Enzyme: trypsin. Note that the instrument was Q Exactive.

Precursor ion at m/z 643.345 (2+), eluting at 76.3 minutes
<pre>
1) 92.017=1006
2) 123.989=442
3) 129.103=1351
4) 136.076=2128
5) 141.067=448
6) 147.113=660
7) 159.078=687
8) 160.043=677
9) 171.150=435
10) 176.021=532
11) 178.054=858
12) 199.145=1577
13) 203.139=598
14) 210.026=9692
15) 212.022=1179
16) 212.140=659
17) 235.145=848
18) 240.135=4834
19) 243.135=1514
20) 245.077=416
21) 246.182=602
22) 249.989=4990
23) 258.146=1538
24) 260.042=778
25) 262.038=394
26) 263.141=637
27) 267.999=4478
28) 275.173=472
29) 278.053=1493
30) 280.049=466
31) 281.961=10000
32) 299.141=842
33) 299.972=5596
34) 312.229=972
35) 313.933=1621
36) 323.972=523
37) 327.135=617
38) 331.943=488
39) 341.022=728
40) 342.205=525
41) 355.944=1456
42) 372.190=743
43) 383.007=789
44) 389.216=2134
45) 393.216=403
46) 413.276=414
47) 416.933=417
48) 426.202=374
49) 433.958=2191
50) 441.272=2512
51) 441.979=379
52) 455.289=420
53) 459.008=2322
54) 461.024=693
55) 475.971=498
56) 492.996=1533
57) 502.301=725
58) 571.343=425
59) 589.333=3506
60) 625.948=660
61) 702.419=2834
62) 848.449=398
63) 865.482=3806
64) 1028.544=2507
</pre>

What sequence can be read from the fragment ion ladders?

The precursor ion at m/z 643.345 carries charge 2+, so its neutral mass is 1284.675 Da.

y series, C-terminal residue first, counted from water plus a proton (19.018):
y1 147.113: +128.095 = K
y2 275.173: +128.060 = Q
y3 389.216: +114.043 = N
y4 502.301: +113.085 = L/I
y5 589.333: +87.032 = S
y6 702.419: +113.086 = L/I
y7 865.482: +163.063 = Y
y8 1028.544: +163.062 = Y
Difference between MH+ and the last y ion: 257.14 = a gap consistent with E + K, or R + T

Beginning at a proton (1.007), read the b ions from the N-terminus:
b2 159.078: +158.071 = a gap consistent with A + S, or G + T
b3 258.146: +99.068 = V

These singly charged ions give only part of the sequence: [158.071 Da]VYYLSLNQK. Any L could be I.

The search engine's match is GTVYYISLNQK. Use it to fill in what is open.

- GT: calculated 158.069, observed 158.071
Whole peptide: calculated 1284.671 Da, measured 1284.675.

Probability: 0.99
Fragment ions: 129.103: y1-H2O, 136.076: immonium Y, 141.067: b2-H2O, 147.113: y1, 159.078: b2, 240.135: b3-H2O, 258.146: b3, 275.173: y2, 372.190: y3-NH3, 389.216: y3, 426.202: int(VYY), 502.301: y4, 589.333: y5, 702.419: y6, 848.449: y7-NH3, 865.482: y7, 1028.544: y8